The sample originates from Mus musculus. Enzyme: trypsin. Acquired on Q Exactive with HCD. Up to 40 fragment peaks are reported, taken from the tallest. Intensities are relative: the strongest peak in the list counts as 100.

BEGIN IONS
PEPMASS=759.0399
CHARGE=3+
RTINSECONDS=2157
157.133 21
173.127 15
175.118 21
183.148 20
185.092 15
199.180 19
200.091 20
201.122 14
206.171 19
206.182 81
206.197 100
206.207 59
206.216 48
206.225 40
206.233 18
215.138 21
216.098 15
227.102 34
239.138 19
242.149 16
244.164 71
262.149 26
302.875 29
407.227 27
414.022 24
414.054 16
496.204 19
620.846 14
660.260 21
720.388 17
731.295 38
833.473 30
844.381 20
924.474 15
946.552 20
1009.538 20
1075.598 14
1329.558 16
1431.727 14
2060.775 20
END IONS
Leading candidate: SPW(+31.99)EQAIGSDPELLEALYPK
Match confidence: 85%
Runners-up: none of these (15%)
Modified residues: dioxidation on W3 | Monoisotopic mass: 2274.1056 Da | Precursor mass error: -3.4 ppm | Matched intensity: 29% | Bonds covered: 10 of 19 | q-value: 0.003 | Protein match: Myozenin-2 (Myoz2, Q9JJW5) | Location: 150-169 | Species: Mus musculus | Precursor neutral mass: 2274.098 Da
Interpreted peaks:
* 185.092 = b2
* 242.149 = int(AIG)
* 244.164 = y2
* 407.227 = y3
* 660.260 = b5
* 720.388 = y6
* 731.295 = b6
* 833.473 = y7
* 844.381 = b7
* 946.552 = y8
* 1075.598 = y9
* 1329.558 = b12
* 1431.727 = y13